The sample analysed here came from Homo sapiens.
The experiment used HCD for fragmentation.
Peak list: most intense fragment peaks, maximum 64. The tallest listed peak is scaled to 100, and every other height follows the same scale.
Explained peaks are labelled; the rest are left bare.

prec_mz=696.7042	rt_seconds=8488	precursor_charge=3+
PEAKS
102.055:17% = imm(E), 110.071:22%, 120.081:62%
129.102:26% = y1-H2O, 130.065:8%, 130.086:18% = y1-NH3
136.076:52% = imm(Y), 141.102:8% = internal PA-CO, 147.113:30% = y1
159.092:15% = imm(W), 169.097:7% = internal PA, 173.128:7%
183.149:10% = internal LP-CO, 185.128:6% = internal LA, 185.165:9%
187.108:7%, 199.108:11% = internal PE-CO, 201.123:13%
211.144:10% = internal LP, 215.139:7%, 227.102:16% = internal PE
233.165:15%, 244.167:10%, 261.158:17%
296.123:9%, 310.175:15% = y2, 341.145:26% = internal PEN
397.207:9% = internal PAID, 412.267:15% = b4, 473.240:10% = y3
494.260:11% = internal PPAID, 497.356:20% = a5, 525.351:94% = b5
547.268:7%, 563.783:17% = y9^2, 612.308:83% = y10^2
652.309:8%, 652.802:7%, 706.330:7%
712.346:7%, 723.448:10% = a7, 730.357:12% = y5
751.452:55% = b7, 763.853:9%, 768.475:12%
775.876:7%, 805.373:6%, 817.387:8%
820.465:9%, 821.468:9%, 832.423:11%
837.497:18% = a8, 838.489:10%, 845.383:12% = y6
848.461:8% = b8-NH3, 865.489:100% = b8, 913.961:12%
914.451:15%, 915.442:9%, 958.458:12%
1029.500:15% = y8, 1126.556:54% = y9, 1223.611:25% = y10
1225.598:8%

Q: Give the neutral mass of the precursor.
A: It is 2087.091 Da, since (m/z − 1.00728) × 3 gives that value.

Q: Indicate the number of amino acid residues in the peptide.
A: 18 residues.

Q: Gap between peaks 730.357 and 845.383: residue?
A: The difference is 115.026, which corresponds to aspartate (D), residue mass 115.027.

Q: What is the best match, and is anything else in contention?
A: {"RLAALPENPPAIDWAYYK": 0.99}

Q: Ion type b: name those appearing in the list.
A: b4, b5, b7 and b8.

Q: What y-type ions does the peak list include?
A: y1, y2, y3, y5, y6, y8, y9 and y10.

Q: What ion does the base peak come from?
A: m/z 865.489 = b8; the first 8 residues (RLAALPEN), charge 1+.

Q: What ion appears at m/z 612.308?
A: The m/z 612.308 peak is y10^2, meaning the last 10 residues (PPAIDWAYYK), charge 2+.